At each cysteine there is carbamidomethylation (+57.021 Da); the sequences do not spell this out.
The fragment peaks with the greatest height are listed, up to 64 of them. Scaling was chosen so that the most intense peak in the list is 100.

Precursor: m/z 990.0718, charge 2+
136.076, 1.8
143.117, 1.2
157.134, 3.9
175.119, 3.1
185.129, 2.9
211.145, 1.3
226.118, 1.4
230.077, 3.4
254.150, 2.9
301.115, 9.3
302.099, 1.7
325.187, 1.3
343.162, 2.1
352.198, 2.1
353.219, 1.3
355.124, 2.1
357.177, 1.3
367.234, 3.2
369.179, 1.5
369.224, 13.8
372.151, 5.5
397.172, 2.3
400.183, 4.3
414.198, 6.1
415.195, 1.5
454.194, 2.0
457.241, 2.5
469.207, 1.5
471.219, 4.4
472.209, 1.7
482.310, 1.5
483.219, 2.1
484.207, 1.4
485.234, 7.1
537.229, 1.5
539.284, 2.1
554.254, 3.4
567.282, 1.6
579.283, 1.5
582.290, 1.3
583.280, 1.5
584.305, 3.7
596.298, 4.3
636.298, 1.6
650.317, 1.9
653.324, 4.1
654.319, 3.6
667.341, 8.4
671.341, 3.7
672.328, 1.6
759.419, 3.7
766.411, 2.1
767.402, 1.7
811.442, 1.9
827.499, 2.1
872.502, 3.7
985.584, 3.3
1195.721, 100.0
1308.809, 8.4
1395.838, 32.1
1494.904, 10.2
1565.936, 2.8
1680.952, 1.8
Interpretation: AINDAVSIPIIIYNIPPR (firm, 99%)
Chemical formula: C92H151N23O25 | Theoretical neutral mass: 1978.1251 Da | Error: +2.0 ppm | Cleavages seen: 12 of 17 | Protein match: 4-hydroxy-tetrahydrodipicolinate synthase (dapA, A0A3G8M6E5) | Residues: 125-142 | Neutral mass: 1978.129 Da | Residues the ladder does not order: A1-I2, N3-D4, P9-I10, Y13-N14
Peak labels: imm. Y (136.08), a2 (157.13), y1 (175.12), b2 (185.13), IP internal (211.15), ND internal (230.08), NDA internal (301.12), NIP internal (325.19), IND internal (343.16), y3-NH3 (352.20), y3 (369.22), b4-NH3 (397.17), NDAV internal (400.18), b4 (414.20), a5 (457.24), y4 (482.31), b5 (485.23), b6-NH3 (567.28), b6 (584.31), b7-H2O (653.32), b7 (671.34), y6 (759.42), b8-H2O (766.41), b8-NH3 (767.40), y7 (872.50), y8 (985.58), y10 (1195.72), y11 (1308.81), y12 (1395.84), y13 (1494.90), y14 (1565.94)

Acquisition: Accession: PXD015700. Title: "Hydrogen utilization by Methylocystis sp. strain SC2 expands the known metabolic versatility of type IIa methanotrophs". Biological source: Methylocystis hydrogenophila. Experimental condition: strain: SC2; material: cells. Proteolysis was carried out with trypsin. Note that the instrument was Q Exactive.